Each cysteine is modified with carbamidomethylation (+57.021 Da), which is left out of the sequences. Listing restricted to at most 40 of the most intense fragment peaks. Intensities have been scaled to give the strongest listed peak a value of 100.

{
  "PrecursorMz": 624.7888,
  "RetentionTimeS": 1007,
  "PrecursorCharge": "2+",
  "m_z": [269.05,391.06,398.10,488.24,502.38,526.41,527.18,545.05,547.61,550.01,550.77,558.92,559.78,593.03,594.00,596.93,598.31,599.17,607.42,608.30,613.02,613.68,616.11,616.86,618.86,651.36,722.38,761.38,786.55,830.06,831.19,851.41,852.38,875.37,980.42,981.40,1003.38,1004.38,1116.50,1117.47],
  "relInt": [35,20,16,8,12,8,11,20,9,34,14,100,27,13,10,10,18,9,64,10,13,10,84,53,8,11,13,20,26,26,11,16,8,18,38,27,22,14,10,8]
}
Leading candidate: MHEEAYNKLN
Conf.: confident, 99%
PTMs: none; Elemental formula: C53H81N15O18S; Calculated monoisotopic mass: 1247.5605 Da; Precursor error: +2.1 ppm; Intensity explained: 56%; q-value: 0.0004; Measured neutral mass: 1247.563 Da; Specificity: one end was not made by the enzyme
What each peak is:
ion	m/z
b2	269.05
b3	398.10
y4	488.24
b8^2+	502.38
b4	527.18
b9^2+	558.92
b5	598.31
b5 M+1	599.17
prec-18^2+	616.11
y5	651.36
y6	722.38
b6	761.38
y7	851.41
y7 M+1	852.38
b7	875.37
y8	980.42
y8 M+1	981.40
b8	1003.38
b8 M+1	1004.38
b9	1116.50
y9	1117.47

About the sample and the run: Conditions of this sample: run type: standard; material: synthetic tryptic peptide pool. Run on Orbitrap Fusion ETD, fragmented with CID. Fragment masses are of low resolution, good to about 0.5 m/z. The sample consists of synthetic peptides.